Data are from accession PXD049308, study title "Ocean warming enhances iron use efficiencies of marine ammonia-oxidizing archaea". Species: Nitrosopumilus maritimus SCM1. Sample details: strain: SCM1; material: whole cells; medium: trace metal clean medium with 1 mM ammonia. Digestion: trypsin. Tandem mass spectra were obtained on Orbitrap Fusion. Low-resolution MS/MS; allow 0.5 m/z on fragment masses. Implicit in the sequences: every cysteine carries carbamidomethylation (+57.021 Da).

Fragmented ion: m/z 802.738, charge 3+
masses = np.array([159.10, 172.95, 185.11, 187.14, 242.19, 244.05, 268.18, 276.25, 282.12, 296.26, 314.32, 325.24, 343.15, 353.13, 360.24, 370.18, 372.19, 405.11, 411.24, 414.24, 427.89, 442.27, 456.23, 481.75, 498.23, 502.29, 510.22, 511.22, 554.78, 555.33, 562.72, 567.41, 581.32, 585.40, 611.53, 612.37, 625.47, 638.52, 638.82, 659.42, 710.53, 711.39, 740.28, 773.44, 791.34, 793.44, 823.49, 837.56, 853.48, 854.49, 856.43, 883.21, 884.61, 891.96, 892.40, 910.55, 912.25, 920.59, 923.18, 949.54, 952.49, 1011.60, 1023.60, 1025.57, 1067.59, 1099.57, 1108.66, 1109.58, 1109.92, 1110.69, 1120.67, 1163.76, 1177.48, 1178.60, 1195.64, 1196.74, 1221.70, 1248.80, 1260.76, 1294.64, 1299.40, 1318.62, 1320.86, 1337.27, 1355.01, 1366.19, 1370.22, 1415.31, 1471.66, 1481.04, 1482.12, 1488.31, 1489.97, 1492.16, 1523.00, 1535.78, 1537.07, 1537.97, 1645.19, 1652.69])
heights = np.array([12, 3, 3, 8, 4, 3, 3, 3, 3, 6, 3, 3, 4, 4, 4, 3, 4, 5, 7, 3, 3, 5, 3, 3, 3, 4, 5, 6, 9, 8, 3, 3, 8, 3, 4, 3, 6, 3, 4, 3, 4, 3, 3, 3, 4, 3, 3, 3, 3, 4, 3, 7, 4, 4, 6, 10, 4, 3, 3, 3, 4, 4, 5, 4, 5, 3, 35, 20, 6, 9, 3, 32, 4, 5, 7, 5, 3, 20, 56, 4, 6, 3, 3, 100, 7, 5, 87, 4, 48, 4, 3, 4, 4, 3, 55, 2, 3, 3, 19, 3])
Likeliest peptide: EIAAAVSLVDELQDELEASFEK
Reliability: good, 90%
Modifications: none
Molecular formula: C105H168N24O40
Theoretical neutral mass: 2405.1850 Da
Intensity explained: 8%
Backbone bonds with an ion: 12 of 21
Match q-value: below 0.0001
Taxon: Nitrosopumilus maritimus
Precursor neutral mass: 2405.192 Da
Stretches of unproven order: E1-A3, S7-V9, D10-L12, L16-E17, S19-F20, E21-K22
Peak identities: 276.25: y2; 296.26: b3-H2O; 314.32: b3; 456.23: b5; 510.22: y4; 555.33: b6; 581.32: y5; 823.49: y7; 854.49: b9; 952.49: y8; 1011.60: y18^2+; 1067.59: y9; 1195.64: y10; 1196.74: y10 isotope